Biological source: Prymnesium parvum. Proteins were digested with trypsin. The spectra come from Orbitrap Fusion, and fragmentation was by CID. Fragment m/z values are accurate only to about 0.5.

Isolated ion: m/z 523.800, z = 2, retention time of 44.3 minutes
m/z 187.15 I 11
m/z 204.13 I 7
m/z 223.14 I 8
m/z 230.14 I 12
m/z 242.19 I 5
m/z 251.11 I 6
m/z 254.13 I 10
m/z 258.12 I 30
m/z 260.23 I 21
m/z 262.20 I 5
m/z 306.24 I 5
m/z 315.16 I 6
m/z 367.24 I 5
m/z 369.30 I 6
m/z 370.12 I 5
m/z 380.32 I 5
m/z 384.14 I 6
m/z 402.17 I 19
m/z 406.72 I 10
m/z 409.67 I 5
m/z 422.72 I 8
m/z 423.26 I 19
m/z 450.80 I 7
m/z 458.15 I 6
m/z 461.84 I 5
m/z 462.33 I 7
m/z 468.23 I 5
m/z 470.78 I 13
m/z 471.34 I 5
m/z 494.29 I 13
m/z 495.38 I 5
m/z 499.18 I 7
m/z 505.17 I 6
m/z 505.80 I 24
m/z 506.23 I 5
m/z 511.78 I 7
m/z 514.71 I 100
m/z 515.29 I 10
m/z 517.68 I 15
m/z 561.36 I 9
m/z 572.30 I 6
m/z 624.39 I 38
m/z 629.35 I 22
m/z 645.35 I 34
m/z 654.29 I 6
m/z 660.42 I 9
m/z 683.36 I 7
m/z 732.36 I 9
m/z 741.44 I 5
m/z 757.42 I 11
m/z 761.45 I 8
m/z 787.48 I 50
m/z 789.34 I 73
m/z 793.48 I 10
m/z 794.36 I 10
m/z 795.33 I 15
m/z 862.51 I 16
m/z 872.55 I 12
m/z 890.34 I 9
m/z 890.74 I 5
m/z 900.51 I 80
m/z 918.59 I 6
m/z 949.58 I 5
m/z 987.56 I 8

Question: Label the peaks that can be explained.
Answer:
mz,ion
514.71,p-H2O++
900.51,b7
787.48,b6
624.39,b5
260.23,y2
423.26,y3
872.55,y7-H2O or a7
793.48,y6
254.13,b2
495.38,b4
242.19,y2-H2O
367.24,b3

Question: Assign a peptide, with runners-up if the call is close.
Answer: RPLQEYLK (99%)

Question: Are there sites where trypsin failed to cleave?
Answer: Missed cleavages: none.

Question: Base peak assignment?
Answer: m/z 514.71 is p-H2O++: the whole peptide after loss of water.

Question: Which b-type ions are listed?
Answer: b2, b3, b4, b5, b6 and b7.